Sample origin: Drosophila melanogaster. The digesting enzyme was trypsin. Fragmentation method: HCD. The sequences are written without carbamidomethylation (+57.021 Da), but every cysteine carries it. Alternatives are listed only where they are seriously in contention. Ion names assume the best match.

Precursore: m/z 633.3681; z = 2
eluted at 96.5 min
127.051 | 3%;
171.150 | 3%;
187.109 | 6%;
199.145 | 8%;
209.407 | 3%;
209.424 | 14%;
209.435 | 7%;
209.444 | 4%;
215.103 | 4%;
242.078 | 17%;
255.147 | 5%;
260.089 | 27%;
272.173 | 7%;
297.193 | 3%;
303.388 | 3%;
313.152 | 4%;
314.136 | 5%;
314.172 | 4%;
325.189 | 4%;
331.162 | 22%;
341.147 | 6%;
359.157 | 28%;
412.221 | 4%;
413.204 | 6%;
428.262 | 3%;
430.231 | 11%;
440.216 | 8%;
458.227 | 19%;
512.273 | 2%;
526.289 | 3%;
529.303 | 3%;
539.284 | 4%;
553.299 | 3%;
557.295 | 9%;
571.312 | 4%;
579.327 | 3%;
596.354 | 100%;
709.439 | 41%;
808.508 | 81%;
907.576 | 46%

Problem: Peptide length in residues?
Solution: A total of 13 residues.

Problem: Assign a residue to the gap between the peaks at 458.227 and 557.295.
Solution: The gap comes to 99.068. The residue that fits is valine (V), residue mass 99.068.

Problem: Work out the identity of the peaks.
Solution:
272.173,y2+ +PR
428.262,y4+ +GV
596.354,y6+ +PA
709.439,y7+ +I
808.508,y8+ +V
907.576,y9+ +V
260.089,b3+ +GSD
359.157,b4+ +V
458.227,b5+ +V
557.295,b6+ +V
255.147,y2-NH3+
579.327,y6-NH3+
127.051,b2-H2O+
242.078,b3-H2O+
341.147,b4-H2O+
440.216,b5-H2O+
539.284,b6-H2O+
331.162,a4+
430.231,a5+
529.303,a6+
171.150,int(VV-CO)
187.109,int(DV-CO)
199.145,int(VV)
215.103,int(DV)
314.172,int(DVV)
325.189,int(PAGV)

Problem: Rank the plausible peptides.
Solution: GSDVVVIPAGVPR (confident)

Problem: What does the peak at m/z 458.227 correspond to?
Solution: The ion b5+ gives the peak at m/z 458.227; it corresponds to the first 5 residues (GSDVV), charge 1+.

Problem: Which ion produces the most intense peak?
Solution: The peak at m/z 596.354 belongs to y6+, i.e. the last 6 residues (PAGVPR), charge 1+.